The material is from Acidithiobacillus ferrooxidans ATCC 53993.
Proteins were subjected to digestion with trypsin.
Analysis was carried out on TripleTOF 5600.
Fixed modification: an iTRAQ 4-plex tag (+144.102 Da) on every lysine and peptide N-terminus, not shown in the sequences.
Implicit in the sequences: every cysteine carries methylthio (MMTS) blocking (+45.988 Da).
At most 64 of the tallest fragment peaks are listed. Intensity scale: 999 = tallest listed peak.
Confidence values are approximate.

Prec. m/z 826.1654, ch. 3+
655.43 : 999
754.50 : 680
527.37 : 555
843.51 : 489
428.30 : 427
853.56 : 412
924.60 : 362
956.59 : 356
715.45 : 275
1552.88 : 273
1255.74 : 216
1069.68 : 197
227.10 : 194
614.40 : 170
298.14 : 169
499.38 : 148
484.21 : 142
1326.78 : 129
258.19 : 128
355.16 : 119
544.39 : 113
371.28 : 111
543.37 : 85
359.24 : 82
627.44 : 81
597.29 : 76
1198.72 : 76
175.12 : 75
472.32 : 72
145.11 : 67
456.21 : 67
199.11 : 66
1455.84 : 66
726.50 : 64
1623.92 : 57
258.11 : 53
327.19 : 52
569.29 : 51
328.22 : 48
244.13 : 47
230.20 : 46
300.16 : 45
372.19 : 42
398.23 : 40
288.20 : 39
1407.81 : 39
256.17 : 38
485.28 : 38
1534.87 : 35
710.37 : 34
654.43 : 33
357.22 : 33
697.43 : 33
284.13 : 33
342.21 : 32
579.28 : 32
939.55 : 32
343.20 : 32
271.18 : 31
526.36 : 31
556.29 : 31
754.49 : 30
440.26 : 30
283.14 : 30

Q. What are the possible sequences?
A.
1. LIGVQVVAPEAGELIQTAALAIR: 99%

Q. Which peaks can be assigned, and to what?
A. b5 655.43, b4 527.37, y8 843.51, b3 428.30, b7 853.56, b8 924.60, y9 956.59, y7 715.45, y15 1552.88, y12 1255.74, y10 1069.68, y6 614.40, internal APE 298.14, a4 499.38, internal PEAGE 484.21, y13 1326.78, b1 258.19, internal PEAG 355.16, b2 371.28, y5 543.37, y3 359.24, a5 627.44, internal PEAGEL 597.29, y11 1198.72, y1 175.12, y4 472.32, whole tag 145.11, y14 1455.84, a6 726.50, y16 1623.92, internal EAG 258.11, internal TAA 244.13, a1 230.20, internal GEL 300.16, internal QTAA 372.19, y2 288.20, b13 1407.81, internal AAL 256.17, y15-H2O 1534.87, internal TAAL 357.22, y7-H2O 697.43, y3-NH3 342.21, y9-NH3 939.55, internal IQT 343.20, y2-NH3 271.18, b6 754.49

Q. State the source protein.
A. Mercuric reductase (merA, P17239), residues 484 to 506.

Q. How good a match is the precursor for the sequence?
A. m/z (calc) = 826.1588; error = +8.0 ppm.